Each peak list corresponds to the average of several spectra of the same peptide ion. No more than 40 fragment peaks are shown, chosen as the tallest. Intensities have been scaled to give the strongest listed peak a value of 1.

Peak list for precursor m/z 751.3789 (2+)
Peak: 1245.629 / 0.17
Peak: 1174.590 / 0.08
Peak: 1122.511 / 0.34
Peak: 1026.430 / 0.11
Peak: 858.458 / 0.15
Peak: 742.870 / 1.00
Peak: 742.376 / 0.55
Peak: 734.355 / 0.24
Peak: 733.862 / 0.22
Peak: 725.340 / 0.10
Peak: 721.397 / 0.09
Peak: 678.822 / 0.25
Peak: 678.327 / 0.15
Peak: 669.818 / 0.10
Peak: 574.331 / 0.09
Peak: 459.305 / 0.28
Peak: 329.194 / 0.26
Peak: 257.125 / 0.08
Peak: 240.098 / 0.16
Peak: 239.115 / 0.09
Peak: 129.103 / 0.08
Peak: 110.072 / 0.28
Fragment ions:
459.305  y4
574.331  y5 +D
721.397  y6 +F
858.458  y7 +H
1174.590  y10 +NTT
1245.629  y11 +A
257.125  b2 +QQ
678.327  b12^2
129.103  y1-18
239.115  b2-18
240.098  b2-17
1026.430  b9-17
669.818  b12-17^2
742.376  precursor-18^2
742.870  precursor-17^2
110.072  H immonium
678.822  b12^2 iso1
Possible sequences:
1) QQANTTHFDVGRK - 99%
Modifications: none
Molecular formula: C63H100N22O21
Calculated mass: 1500.7433 Da
Matched intensity: 76%
Bonds covered: 7 of 12
Protein match: DNA damage-inducible protein D (dinD, P23840)
Position in protein: 226-238
Species: Escherichia coli
Residues the ladder does not order: N4-T6, V10-R12

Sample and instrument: The sample under study is from Escherichia coli. Acquired with HCD fragmentation.